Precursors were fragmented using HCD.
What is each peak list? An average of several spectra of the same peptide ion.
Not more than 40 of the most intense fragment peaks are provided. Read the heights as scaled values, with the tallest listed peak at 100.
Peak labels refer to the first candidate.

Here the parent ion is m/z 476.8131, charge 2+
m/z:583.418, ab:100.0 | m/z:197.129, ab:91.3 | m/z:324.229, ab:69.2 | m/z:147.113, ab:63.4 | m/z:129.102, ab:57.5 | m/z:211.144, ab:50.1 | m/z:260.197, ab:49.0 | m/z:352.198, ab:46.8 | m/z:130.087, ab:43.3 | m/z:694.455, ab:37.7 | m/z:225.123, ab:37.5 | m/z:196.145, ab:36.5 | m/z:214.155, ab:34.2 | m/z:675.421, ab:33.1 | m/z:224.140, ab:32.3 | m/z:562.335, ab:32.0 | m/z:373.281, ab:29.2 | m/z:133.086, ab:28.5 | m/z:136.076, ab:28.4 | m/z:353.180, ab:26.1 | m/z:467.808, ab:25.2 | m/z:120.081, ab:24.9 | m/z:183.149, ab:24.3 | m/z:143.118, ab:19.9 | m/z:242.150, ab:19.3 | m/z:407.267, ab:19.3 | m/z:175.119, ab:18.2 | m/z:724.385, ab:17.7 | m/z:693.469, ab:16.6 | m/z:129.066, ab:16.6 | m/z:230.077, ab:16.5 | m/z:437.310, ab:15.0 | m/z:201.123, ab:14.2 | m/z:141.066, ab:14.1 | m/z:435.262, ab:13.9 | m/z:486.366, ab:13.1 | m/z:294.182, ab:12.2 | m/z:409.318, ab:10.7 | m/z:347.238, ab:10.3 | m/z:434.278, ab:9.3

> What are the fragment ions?
147.11	y1
260.20	y2
373.28	y3
486.37	y4
583.42	y5
242.15	b2
129.10	y1-H2O
130.09	y1-NH3
694.46	y6-NH3
224.14	b2-H2O
225.12	b2-NH3
352.20	b3-H2O
353.18	b3-NH3
562.34	b5-H2O
675.42	b6-H2O
214.16	a2
467.81	precursor-H2O++
183.15	PL-CO internal
211.14	PL internal
324.23	PLL internal
437.31	PLLL internal

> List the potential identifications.
QLQPLLLK [very high]

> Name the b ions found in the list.
b2.

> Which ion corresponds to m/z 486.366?
The signal at m/z 486.366 corresponds to y4, namely the last 4 residues (LLLK), charge 1+.